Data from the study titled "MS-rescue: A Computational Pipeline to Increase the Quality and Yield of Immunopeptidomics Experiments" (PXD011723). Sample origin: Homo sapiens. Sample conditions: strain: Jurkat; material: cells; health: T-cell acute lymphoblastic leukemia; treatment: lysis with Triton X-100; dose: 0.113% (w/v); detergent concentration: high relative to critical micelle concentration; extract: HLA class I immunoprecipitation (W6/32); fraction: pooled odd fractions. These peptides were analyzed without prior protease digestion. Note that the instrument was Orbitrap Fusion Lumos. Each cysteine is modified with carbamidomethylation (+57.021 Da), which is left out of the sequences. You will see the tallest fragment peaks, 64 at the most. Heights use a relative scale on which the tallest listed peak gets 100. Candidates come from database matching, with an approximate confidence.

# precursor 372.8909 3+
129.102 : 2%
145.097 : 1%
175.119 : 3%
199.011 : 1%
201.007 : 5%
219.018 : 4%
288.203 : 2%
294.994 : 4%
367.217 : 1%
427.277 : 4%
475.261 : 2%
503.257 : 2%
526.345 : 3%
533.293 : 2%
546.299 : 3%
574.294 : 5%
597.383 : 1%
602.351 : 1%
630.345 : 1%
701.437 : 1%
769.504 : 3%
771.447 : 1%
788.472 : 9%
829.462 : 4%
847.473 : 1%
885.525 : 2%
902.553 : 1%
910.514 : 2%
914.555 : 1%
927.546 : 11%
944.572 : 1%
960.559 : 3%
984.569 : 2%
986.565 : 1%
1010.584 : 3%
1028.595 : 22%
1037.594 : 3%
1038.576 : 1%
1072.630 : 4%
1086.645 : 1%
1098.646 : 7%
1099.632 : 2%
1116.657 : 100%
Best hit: ATRSSAVRLR (99%)
Modifications: none; Error: -1.3 ppm; Cleavages seen: 7 of 9; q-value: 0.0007; Protein's organism: Homo sapiens; Order not shown by the fragments: A1-T2, V7-R8
Explained peaks:
- p, 1116.657
- y9-NH3, 1028.595
- y8-NH3, 927.546
- y7, 788.472
- b6, 574.294
- y3-NH3, 427.277
- b8, 829.462
- y4-NH3, 526.345
- a6, 546.299
- y1, 175.119
- y2, 288.203
- b5, 503.257
- a5, 475.261
- y7-NH3, 771.447
- y5-NH3, 597.383
- y8, 944.572
- y6, 701.437
- p-NH3 3+, 367.217
- a2, 145.097